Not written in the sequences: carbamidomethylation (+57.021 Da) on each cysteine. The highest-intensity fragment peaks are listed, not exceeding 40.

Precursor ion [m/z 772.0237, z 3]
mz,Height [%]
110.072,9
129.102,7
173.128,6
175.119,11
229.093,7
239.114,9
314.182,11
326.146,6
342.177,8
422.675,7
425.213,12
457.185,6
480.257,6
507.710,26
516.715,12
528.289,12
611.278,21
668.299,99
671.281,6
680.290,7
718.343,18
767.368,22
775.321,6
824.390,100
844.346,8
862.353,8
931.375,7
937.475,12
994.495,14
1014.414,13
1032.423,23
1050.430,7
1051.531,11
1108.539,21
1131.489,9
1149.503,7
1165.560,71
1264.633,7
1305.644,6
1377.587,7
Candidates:
1) TSHSTSSSSSTVGGGGLGVGGEYSR (99%)
Modifications: none; Chemical formula: C92H148N30O40; Monoisotopic mass: 2313.0469 Da; Precursor error: +1.0 ppm; Explained intensity: 81%; Bonds covered: 14 of 24; Organism: Phaffia rhodozyma; Observed mass: 2313.049 Da; Order taken from the database: T1-H3, S4-S8, S10-T11, G21-E22, Y23-S24
Ion assignments: y8 824.390 | y6 668.299 | y13 1165.560 | b11-18 1032.423 | y7 767.368 | y12 1108.539 | y5 611.278 | y16-17^2 718.343 | y10 994.495 | y9 937.475 | b11-18^2 516.715 | y3 425.213 | y1 175.119 | imm. H 110.072 | b12-18 1131.489 | b9 862.353 | b9-18 844.346 | b9-18^2 422.675 | y14 1264.633 | b11 1050.430 | internal GGGG 229.093 | b10-18 931.375 | b12 1149.503 | b16-18^2 680.290 | b16 1377.587 | b3 326.146 | b8 775.321

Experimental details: Material from Phaffia rhodozyma was analysed. The sample: strain: CBS 6938; genotype: wild type; material: cells; time: 12 h culture; extract: K-ε-GG ubiquitin remnant peptide enrichment. The protease used was trypsin. The measurements used Q Exactive HF-X as the mass spectrometer and HCD for fragmentation.